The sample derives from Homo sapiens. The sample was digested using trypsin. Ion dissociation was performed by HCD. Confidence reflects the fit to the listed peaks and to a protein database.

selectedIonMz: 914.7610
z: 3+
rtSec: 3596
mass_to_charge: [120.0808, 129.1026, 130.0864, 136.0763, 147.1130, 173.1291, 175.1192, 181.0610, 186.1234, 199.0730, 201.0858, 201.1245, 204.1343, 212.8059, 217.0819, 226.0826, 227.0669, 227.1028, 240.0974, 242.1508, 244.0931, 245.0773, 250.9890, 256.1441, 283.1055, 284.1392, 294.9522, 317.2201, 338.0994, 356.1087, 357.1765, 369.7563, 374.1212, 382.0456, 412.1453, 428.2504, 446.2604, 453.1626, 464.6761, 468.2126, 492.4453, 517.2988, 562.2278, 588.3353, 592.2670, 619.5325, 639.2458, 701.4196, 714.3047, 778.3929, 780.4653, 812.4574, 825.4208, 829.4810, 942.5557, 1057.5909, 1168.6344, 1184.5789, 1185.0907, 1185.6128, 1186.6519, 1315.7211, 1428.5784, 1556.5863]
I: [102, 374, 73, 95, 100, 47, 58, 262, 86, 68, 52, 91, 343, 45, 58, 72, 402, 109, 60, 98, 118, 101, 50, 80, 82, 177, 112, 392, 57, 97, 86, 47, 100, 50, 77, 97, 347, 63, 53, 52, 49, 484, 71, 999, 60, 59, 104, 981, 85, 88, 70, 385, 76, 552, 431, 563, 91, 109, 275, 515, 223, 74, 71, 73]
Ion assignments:
y1 +K: 147.1130
y2 +G: 204.1343
y3 +L: 317.2201
y4 +E: 446.2604
y5 +A: 517.2988
y6 +A: 588.3353
y7 +L: 701.4196
y8 +Q: 829.4810
y9 +L: 942.5557
y10 +D: 1057.5909
y20++: 1184.5789
b2 +ED: 245.0773
b3 +E: 374.1212
b11: 1428.5784
y1-H2O: 129.1026
y1-NH3: 130.0864
y2-H2O: 186.1234
y4-H2O: 428.2504
y8-NH3: 812.4574
y11-NH3: 1168.6344
b2-H2O: 227.0669
b3-H2O: 356.1087
b4-H2O: 453.1626
b5-H2O: 639.2458
a2: 217.0819
int AE: 201.0858
int EP: 227.1028
int LQ: 242.1508
int QD: 244.0931
int PW-CO: 256.1441
int PW: 284.1392
int QDL: 357.1765
int PWYD: 562.2278
Y immonium: 136.0763
y20++ isotope: 1185.0907
Proposed peptides: {"EDEPWYDHQDLQQDLQLAAELGK isolated at M+1": 0.60, "EDEPWYDHQDLQQ(+0.98)DLQLAAELGK": 0.25}
Observed mass: 2741.261 Da (M+1 peak)